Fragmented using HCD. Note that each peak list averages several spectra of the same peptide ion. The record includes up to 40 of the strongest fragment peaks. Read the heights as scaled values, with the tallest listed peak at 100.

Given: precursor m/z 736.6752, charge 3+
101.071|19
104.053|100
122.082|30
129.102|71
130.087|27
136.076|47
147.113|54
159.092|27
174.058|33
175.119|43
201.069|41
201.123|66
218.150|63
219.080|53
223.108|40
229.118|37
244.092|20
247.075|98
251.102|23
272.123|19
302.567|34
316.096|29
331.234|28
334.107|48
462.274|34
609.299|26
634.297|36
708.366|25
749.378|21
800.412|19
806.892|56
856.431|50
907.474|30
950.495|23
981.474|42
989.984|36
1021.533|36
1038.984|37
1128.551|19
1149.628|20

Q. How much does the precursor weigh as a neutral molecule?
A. It comes to 2207.004 Da, via (m/z − 1.00728) × 3.

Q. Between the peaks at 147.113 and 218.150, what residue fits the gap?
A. A gap of 71.037 fits alanine (A), residue mass 71.037.

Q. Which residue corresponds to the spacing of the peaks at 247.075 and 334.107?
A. Gap: 87.032 | Match: serine (S) | Residue mass: 87.032

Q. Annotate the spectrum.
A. y1 +K at 147.113, y2 +A at 218.150, y3 +L at 331.234, y4 +M at 462.274, y9 at 907.474, y15 2+ at 806.892, y16 2+ +V at 856.431, y18 2+ +SY at 981.474, y19 2+ +D at 1038.984, b2 +MD at 247.075, b3 +S at 334.107, y1-H2O at 129.102, y1-NH3 at 130.087, y2-NH3 at 201.123, y12-NH3 2+ at 609.299, b3-H2O at 316.096, a2 at 219.080, internal SY-CO at 223.108, internal SY at 251.102, immonium Q at 101.071, immonium M at 104.053, immonium Y at 136.076

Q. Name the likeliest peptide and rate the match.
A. MDSYVDQLQAQGGSMIMLAK plus a sodium ion in place of a proton (+21.982 Da), site not determined
Match confidence: 99%